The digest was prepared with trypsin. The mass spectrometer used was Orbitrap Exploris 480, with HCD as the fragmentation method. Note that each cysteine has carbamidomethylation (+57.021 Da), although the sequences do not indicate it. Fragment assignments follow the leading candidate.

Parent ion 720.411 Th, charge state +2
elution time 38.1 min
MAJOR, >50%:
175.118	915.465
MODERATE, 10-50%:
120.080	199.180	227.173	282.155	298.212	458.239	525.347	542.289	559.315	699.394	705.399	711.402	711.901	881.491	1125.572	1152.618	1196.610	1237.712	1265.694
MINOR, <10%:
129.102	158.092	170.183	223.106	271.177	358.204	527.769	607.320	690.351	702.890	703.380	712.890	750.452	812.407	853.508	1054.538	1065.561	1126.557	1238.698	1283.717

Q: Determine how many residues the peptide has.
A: The peptide is 13 residues long.

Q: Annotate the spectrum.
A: 175.118 y1 +R; 559.315 y5; 690.351 y6 +M; 915.465 y8 +PQ; 458.239 y8++; 607.320 y11++ +AAR; 227.173 b2 +LL; 298.212 b3 +A; 525.347 b5 +AR; 750.452 b7 +PQ; 881.491 b8 +M; 1065.561 b10 +PS; 1152.618 b11 +S; 1265.694 b12 +L; 158.092 y1-NH3; 271.177 y2-NH3; 358.204 y3-NH3; 542.289 y5-NH3; 1054.538 y9-NH3; 527.769 y9-NH3++; 1125.572 y10-NH3; 1196.610 y11-NH3; 199.180 a2; 711.402 parent-H2O++; 711.901 parent-NH3++

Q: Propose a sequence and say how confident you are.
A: {"LLAARPQMPSSLR": "very strong, 99%"}

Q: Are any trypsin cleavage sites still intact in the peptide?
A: None were missed.

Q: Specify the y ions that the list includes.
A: y1, y5, y6, y8 and y11.

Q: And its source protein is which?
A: Vitellogenin-3 (vit-3, Q9N4J2), residues 1129 to 1141 (not unique: other genes encoding it, 2).

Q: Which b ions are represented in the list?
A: b2, b3, b5, b7, b8, b10, b11 and b12.